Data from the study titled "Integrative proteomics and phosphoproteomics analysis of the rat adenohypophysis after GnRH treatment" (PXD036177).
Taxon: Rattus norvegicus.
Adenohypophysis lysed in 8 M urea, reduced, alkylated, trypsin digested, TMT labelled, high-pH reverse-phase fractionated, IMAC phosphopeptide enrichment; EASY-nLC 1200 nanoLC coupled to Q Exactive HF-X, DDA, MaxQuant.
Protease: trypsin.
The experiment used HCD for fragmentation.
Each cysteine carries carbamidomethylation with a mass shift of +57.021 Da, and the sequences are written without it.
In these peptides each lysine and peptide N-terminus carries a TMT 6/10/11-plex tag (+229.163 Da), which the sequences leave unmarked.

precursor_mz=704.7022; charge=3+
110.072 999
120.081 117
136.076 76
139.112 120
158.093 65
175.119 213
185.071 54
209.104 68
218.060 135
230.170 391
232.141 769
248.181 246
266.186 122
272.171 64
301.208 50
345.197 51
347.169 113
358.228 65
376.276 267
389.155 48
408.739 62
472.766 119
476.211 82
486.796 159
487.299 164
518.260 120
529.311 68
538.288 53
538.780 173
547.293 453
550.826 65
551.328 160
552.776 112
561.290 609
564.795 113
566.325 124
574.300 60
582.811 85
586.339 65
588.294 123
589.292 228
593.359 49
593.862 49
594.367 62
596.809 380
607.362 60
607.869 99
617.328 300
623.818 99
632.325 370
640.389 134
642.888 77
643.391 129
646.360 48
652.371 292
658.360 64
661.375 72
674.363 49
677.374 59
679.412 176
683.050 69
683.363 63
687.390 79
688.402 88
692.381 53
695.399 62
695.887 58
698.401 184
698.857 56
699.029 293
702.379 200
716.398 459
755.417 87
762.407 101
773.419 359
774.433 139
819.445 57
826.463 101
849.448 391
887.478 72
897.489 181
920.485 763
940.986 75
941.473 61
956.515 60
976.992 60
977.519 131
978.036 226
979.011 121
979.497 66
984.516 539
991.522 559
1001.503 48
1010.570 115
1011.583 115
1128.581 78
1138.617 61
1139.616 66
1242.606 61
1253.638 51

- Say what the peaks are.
  175.119 [y1], 232.141 [y2], 347.169 [y3], 476.211 [y4], 589.292 [y5], 702.379 [y6], 849.448 [y7], 920.485 [y8], 991.522 [y9], 1128.581 [y10], 564.795 [y10^2+], 698.857 [y13^2+], 358.228 [b1], 518.260 [b2], 617.328 [b3], 716.398 [b4], 773.419 [b5], 984.516 [b7], 561.290 [b8^2+], 596.809 [b9^2+], 632.325 [b10^2+], 762.407 [b12^2+], 940.986 [b15^2+], 158.093 [y1-NH3], 552.776 [b8-NH3^2+], 588.294 [b9-NH3^2+], 623.818 [b10-NH3^2+], 688.402 [a4], 956.515 [a7], 699.029 [precursor-NH3^3+], 209.104 [internal HA], 110.072 [imm. H], 120.081 [imm. F], 230.170 [whole tag]

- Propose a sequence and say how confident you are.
  - QCVVGPNHAAFLLEDGR (prob. 99%)